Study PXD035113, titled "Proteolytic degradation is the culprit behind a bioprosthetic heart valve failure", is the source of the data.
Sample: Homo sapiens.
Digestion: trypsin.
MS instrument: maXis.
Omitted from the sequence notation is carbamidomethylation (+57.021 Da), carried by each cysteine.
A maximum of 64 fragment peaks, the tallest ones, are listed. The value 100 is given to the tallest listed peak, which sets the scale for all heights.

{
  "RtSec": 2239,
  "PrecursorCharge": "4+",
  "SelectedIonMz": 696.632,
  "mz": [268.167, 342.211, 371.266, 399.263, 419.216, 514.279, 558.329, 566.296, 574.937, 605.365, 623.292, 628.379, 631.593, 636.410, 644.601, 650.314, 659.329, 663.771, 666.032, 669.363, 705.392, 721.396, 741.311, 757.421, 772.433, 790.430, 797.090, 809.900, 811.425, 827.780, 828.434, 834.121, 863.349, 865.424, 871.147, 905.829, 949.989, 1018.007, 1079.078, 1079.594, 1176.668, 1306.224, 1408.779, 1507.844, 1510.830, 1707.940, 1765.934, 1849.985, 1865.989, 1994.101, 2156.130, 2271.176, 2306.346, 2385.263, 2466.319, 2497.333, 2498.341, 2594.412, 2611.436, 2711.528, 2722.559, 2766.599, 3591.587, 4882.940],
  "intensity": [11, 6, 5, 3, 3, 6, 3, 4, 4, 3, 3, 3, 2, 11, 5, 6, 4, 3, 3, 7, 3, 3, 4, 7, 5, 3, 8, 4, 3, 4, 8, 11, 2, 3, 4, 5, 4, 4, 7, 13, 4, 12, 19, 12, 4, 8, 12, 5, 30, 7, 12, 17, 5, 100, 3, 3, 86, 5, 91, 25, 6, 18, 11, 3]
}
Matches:
  ATLLDIYKTGEAVAEKDSEITFIKK (confidence 99%)
Chemical formula: C126H207N29O41
Monoisotopic mass: 2782.5004 Da
Matched intensity: 63%
Cleavages seen: 13 of 24
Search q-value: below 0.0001
Organism: Homo sapiens
Neutral mass: 2782.499 Da
Order not shown by the fragments: A1-T2, T9-G10, E11-A12, E15-E19, T21-K25
Interpreted peaks: 636.41 y5 | 669.36 y11 2+ | 1408.78 y12 | 1507.84 y13 | 1707.94 y15 | 1865.99 y17 | 1994.10 y18 | 1079.08 y19 2+ | 757.42 y20 3+ | 2385.26 y21 | 2498.34 y22 | 2611.44 y23 | 1306.22 y23 2+ | 871.15 y23 3+ | 399.26 b4 | 514.28 b5 | 790.43 b7 | 1018.01 b19 2+ | 371.27 y3-NH3 | 2594.41 y23-NH3 | 268.17 b3-H2O | 772.43 b7-H2O